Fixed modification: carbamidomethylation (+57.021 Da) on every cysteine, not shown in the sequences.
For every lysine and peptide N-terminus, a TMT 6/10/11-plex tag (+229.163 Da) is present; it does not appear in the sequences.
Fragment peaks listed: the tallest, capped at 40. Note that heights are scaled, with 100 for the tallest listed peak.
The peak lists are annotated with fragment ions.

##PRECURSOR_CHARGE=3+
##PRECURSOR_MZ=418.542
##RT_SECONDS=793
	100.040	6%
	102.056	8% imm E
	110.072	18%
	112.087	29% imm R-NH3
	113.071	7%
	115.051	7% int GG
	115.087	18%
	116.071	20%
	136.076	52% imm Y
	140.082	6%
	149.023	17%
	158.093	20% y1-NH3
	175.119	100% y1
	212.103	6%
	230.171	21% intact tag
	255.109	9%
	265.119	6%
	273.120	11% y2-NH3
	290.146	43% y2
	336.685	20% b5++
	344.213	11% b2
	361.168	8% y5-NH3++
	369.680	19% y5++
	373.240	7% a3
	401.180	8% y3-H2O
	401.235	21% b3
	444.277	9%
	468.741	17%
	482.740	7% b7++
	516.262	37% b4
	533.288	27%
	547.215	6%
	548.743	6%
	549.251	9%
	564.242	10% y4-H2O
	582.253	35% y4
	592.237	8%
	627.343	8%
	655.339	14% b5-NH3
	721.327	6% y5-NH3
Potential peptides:
#1 GGGDRYEDR 0.99
Modified residues: only the fixed ones
Chemical formula: C48[13C]4H81N16[15N]O19
Share of listed intensity explained: 71%
Cleavages seen: 6 of 8
Protein match: Eukaryotic translation initiation factor 4B (Eif4b, Q8BGD9)
Precursor neutral mass: 1252.604 Da

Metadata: Taxonomy: Mus musculus. The protease here was trypsin. Which instrument? Q Exactive HF.